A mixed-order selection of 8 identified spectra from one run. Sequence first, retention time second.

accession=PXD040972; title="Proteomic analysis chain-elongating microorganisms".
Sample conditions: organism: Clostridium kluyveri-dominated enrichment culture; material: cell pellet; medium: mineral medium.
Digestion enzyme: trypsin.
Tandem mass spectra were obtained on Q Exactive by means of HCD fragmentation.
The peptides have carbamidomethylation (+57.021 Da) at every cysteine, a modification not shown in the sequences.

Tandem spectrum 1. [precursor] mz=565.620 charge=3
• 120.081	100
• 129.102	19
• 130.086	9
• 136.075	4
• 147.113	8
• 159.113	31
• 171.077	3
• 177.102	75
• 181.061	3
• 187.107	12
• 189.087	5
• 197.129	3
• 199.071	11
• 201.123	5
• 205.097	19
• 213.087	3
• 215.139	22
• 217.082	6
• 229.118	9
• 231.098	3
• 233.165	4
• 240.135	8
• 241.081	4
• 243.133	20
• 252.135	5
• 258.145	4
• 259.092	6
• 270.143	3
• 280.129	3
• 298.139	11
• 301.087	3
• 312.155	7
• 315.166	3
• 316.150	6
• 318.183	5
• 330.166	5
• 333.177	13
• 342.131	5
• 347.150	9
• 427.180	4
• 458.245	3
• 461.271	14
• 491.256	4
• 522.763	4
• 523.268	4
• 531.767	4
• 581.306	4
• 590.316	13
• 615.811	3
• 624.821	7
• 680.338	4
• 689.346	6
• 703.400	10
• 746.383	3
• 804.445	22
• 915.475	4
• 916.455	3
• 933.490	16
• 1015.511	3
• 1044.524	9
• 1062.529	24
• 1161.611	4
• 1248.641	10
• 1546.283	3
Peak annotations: 120.081 (imm. F), 129.102 (y1-H2O), 130.086 (y1-NH3), 147.113 (y1), 159.113 (internal-SV-CO), 177.102 (a2), 187.107 (internal-SV), 189.087 (internal-ES-CO), 197.129 (internal-TL-H2O), 199.071 (internal-ES-H2O), 201.123 (internal-VE-CO), 205.097 (b2), 213.087 (internal-ET-H2O), 215.139 (internal-TL), 217.082 (internal-ES), 229.118 (internal-VE), 231.098 (internal-ET), 241.081 (internal-EE-H2O), 243.133 (internal-IE), 258.145 (y2-H2O), 259.092 (internal-EE), 312.155 (internal-IES-H2O), 315.166 (y3-H2O), 316.150 (y3-NH3), 318.183 (b3), 330.166 (internal-IES), 333.177 (y3), 458.245 (y8-H2O(2+)), 461.271 (y4), 522.763 (y9-H2O(2+)), 523.268 (y9-H2O(2+)+i), 531.767 (y9(2+)), 581.306 (y10(2+)), 590.316 (y5), 615.811 (y11-H2O(2+)), 624.821 (y11(2+)), 680.338 (y12-H2O(2+)), 689.346 (y12(2+)), 703.400 (y6), 804.445 (y7), 915.475 (y8-H2O), 916.455 (y8-NH3), 933.490 (y8), 1044.524 (y9-H2O), 1062.529 (y9), 1161.611 (y10), 1248.641 (y11)
Leading candidate: GFIESVEETLEKGEK
Confidence: 0.99
Lower-ranked matches: none
RT: 106.8 min

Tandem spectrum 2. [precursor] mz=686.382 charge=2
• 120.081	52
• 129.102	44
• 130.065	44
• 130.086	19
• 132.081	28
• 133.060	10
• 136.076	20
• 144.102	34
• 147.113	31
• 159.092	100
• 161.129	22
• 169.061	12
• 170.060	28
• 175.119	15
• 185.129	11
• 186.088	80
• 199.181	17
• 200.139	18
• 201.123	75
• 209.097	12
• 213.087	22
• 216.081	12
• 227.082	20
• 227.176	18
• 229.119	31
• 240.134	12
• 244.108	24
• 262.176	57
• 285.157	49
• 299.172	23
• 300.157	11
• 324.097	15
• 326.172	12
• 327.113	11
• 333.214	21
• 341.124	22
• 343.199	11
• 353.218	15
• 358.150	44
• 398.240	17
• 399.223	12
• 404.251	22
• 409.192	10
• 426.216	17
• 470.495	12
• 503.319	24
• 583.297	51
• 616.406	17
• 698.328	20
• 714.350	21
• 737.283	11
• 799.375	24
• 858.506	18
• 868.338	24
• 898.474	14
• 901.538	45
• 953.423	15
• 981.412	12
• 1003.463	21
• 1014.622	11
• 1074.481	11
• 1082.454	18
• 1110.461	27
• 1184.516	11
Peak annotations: 129.102 (y1-H2O), 130.086 (y1-NH3), 147.113 (y1), 159.092 (imm. W), 244.108 (b2), 285.157 (internal-GNI), 333.214 (y3), 341.124 (b3-NH3), 358.150 (b3), 399.223 (internal-IGDI), 404.251 (y4), 503.319 (y5), 616.406 (y6), 901.538 (y9), 1014.622 (y10)
Leading candidate: WGNIGDIIVASVK
Confidence: 0.99
Lower-ranked matches: none
RT: 108.4 min

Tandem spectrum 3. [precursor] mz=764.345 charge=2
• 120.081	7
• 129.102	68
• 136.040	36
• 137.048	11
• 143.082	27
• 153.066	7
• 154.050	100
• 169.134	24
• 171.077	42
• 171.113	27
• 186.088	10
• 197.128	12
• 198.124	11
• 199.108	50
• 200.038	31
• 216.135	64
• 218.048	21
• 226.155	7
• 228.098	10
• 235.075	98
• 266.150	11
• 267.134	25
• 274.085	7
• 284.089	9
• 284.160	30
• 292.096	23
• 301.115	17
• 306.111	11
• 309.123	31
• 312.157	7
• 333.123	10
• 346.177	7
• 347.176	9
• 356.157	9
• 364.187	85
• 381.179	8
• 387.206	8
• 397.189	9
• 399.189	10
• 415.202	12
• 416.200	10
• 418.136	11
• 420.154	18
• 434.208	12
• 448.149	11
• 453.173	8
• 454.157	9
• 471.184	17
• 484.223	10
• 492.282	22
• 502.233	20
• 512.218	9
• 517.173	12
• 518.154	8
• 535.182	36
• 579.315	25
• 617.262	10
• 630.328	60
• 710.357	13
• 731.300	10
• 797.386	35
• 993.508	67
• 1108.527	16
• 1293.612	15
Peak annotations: 120.081 (imm. F), 171.077 (b2-CH4SO), 228.098 (b3-CH4SO), 235.075 (b2), 266.150 (internal-PVS-H2O), 267.134 (y2), 274.085 (b3-H2O), 284.160 (internal-PVS), 292.096 (b3), 301.115 (internal-GQD), 306.111 (internal-SMS), 312.157 (internal-DPV), 333.123 (internal-M(+15.99)GQ), 346.177 (y3-H2O), 347.176 (internal-MSK), 356.157 (b4-CH4SO), 364.187 (y3), 399.189 (internal-DPVS), 415.202 (internal-PVSM), 420.154 (b4), 434.208 (internal-SMSK), 448.149 (internal-M(+15.99)GQD), 471.184 (b5-CH4SO), 492.282 (y4), 502.233 (internal-PVSMS), 517.173 (b5-H2O), 518.154 (b5-NH3), 535.182 (b5), 579.315 (y5), 630.328 (internal-PVSMSK), 710.357 (y6), 731.300 (b7), 797.386 (y7), 993.508 (y9), 1108.527 (y10), 1293.612 (y12)
Leading candidate: SM(+15.99)GQDPVSMSKPTF
Confidence: 0.99
Lower-ranked matches: none
RT: 64.2 min

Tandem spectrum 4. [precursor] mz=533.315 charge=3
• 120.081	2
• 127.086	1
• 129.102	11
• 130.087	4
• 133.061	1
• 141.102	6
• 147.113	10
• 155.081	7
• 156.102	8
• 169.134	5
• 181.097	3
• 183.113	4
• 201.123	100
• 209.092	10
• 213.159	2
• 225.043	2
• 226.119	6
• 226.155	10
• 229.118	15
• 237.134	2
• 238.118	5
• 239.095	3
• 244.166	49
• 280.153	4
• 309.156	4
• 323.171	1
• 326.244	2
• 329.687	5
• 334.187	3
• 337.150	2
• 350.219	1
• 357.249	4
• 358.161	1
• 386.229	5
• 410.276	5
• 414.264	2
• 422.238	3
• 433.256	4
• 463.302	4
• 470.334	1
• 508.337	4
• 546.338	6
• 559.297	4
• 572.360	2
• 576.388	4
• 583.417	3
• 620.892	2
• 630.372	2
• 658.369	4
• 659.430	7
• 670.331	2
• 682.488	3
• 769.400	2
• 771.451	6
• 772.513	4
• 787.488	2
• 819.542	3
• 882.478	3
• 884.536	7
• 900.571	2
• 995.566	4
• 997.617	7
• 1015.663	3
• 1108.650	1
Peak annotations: 127.086 (internal-PG-CO), 129.102 (y1-H2O), 130.087 (y1-NH3), 147.113 (y1), 155.081 (internal-PG), 201.123 (a2), 213.159 (internal-VL), 226.119 (internal-PGA), 226.155 (y2-H2O), 229.118 (b2), 237.134 (internal-VH), 244.166 (y2), 323.171 (internal-PGAP), 326.244 (internal-VLI), 334.187 (internal-PVH), 350.219 (internal-HVL), 357.249 (y3), 358.161 (b3), 410.276 (y7(2+)), 414.264 (y12(3+)), 422.238 (internal-PGAPV), 433.256 (internal-PVHV), 463.302 (internal-HVLI), 470.334 (y4), 508.337 (y9(2+)), 546.338 (internal-PVHVL), 559.297 (internal-PGAPVH), 583.417 (y5), 620.892 (y12(2+)), 682.488 (y6), 819.542 (y7), 1015.663 (y9)
Leading candidate: DIEPGAPVHVLIIPK
Confidence: 0.99
Lower-ranked matches: none
RT: 86.1 min

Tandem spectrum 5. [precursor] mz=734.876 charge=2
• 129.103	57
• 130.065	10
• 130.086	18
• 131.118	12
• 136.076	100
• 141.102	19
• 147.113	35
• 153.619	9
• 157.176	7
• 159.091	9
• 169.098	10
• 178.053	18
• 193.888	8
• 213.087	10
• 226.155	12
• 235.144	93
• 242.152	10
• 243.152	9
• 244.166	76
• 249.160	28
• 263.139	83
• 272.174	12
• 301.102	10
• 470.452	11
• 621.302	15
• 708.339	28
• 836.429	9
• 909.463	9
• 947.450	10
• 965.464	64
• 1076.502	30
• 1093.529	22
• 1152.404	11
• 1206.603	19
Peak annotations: 129.103 (y1-H2O), 130.086 (y1-NH3), 136.076 (imm. Y), 147.113 (y1), 235.144 (a2), 242.152 (internal-LQ), 263.139 (b2), 621.302 (y5), 708.339 (y6), 947.450 (y9-H2O), 965.464 (y9), 1076.502 (y10-NH3), 1093.529 (y10), 1206.603 (y11)
Leading candidate: VYLQGSISSCNLK
Confidence: 0.99
Lower-ranked matches: none
RT: 61.1 min

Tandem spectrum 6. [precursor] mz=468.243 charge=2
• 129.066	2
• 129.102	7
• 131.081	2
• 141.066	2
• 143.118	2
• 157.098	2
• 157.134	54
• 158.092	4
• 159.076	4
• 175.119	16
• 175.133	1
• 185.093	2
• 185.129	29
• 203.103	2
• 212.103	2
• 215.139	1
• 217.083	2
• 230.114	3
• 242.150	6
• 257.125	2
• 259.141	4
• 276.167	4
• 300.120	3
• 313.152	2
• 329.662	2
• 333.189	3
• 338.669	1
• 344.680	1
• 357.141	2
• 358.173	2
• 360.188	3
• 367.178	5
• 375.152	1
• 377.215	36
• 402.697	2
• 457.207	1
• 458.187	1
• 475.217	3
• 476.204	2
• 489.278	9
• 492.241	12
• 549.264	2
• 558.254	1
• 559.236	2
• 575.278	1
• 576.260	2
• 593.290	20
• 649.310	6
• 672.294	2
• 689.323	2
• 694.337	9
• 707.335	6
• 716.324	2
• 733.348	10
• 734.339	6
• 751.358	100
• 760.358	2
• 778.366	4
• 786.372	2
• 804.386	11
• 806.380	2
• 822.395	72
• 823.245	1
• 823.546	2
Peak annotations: 129.066 (internal-AG), 131.081 (internal-GT-CO), 141.066 (internal-GT-H2O), 157.134 (a2), 158.092 (y1-NH3), 159.076 (internal-GT), 175.119 (y1), 185.093 (internal-TT-H2O), 185.129 (b2), 203.103 (internal-TT), 212.103 (internal-AGT-H2O), 217.083 (internal-TD), 230.114 (internal-AGT), 242.150 (b3), 259.141 (y2-NH3), 276.167 (y2), 338.669 (y6-H2O(2+)), 360.188 (y3-NH3), 367.178 (y7-H2O(2+)), 375.152 (internal-GTTD), 377.215 (y3), 402.697 (y8-H2O(2+)), 475.217 (y4-NH3), 492.241 (y4), 575.278 (y5-H2O), 576.260 (y5-NH3), 593.290 (y5), 694.337 (y6), 733.348 (y7-H2O), 734.339 (y7-NH3), 751.358 (y7), 804.386 (y8-H2O), 822.395 (y8)
Leading candidate: IAGTTDTTR
Confidence: 0.99
Lower-ranked matches: none
RT: 5.8 min

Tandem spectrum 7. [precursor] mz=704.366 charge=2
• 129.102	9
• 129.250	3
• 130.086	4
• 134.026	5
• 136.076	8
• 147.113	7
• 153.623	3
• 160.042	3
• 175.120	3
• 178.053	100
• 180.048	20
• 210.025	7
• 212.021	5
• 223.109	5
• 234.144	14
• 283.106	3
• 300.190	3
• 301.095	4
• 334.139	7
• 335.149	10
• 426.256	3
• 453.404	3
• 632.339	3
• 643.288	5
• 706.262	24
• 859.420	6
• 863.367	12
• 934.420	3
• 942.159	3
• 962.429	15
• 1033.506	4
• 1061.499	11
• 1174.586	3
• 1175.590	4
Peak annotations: 129.102 (y1-H2O), 130.086 (y1-NH3), 136.076 (imm. Y), 147.113 (y1), 234.144 (y2), 300.190 (internal-VLS), 863.367 (b7), 962.429 (b8), 1033.506 (a9), 1061.499 (b9), 1174.586 (b10), 1175.590 (b10+i)
Leading candidate: RQNEDGYVVLSK
Confidence: 0.99
Lower-ranked matches: none
RT: 31.6 min

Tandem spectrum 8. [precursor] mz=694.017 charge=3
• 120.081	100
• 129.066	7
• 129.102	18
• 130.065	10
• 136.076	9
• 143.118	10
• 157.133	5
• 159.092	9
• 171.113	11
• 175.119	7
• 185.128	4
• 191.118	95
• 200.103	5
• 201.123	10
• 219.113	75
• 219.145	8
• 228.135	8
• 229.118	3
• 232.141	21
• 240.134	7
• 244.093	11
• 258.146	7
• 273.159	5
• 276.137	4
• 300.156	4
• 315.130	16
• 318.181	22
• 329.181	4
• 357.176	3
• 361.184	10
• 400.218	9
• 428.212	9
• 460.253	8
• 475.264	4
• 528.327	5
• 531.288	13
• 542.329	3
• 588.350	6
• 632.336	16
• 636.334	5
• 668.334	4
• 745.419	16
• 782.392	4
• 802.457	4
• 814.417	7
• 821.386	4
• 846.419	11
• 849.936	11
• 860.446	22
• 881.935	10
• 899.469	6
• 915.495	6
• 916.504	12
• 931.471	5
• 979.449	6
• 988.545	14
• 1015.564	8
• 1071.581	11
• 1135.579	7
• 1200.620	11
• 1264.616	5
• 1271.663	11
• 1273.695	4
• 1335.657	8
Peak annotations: 120.081 (imm. F), 129.066 (internal-AG), 143.118 (internal-VA-CO), 157.133 (internal-IA-CO), 171.113 (internal-VA), 175.119 (y1), 185.128 (internal-IA), 191.118 (a2), 200.103 (internal-AGA), 201.123 (internal-DI-CO), 219.113 (b2), 228.135 (internal-VAG), 229.118 (internal-DI), 232.141 (y2), 244.093 (internal-GAD), 276.137 (internal-M(+15.99)K), 300.156 (internal-ADI), 315.130 (internal-AGAD), 318.181 (b3), 357.176 (internal-GADI), 361.184 (y3), 460.253 (y4), 531.288 (y5), 632.336 (y6), 636.334 (y12-CH4SO(2+)), 668.334 (y12(2+)), 745.419 (y7), 782.392 (y14(2+)), 814.417 (y16-CH4SO(2+)), 846.419 (y16(2+)), 849.936 (y17-CH4SO(2+)), 860.446 (y8), 881.935 (y17(2+)), 899.469 (y18-CH4SO(2+)), 931.471 (y18(2+)), 988.545 (y9), 1071.581 (y10-CH4SO), 1135.579 (y10), 1200.620 (y11-CH4SO), 1264.616 (y11), 1271.663 (y12-CH4SO), 1335.657 (y12)
Leading candidate: AFVAGADIAEM(+15.99)KDLTAVEGR
Confidence: 0.99
Lower-ranked matches: none
RT: 80.8 min